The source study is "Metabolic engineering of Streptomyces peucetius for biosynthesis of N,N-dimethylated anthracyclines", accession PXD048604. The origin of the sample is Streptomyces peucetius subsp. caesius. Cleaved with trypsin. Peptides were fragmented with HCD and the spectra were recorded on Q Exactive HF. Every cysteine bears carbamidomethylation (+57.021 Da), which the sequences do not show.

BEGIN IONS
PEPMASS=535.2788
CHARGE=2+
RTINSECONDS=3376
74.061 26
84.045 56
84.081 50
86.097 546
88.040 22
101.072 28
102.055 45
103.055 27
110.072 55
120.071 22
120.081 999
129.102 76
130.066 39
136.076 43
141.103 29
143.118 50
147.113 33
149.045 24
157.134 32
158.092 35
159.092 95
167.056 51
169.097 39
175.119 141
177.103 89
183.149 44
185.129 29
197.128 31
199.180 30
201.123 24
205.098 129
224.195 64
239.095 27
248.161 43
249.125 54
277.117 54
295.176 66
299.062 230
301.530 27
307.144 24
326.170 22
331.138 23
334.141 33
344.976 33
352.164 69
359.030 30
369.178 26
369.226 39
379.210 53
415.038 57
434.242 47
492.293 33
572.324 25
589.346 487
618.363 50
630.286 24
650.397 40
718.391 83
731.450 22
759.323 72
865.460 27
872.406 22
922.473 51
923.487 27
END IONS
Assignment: FGFEPIGFR (99%)
Formula: C53H72N12O12
Error: +3.5 ppm
Matched intensity: 62%
Cleavages seen: 7 of 8
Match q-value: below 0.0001
Protein match: [Ribosomal protein bS18]-alanine N-acetyltransferase (rimI, A0ABY6IKB2)
Residues: 120-128
Organism: Streptomyces peucetius
Assignments: {"imm(E-H2O)": 84.05, "imm(L/I)": 86.10, "imm(E)": 102.06, "imm(F)": 120.08, "y(1)-NH3": 158.09, "y(1)": 175.12, "a(2)": 177.10, "b(2)": 205.10, "FE-CO internal": 249.13, "FE internal": 277.12, "y(5)(2+)": 295.18, "GFE internal": 334.14, "b(3)": 352.16, "y(3)": 379.21, "y(4)": 492.29, "y(5)-NH3": 572.32, "y(5)": 589.35, "y(6)": 718.39, "y(7)": 865.46, "y(8)": 922.47}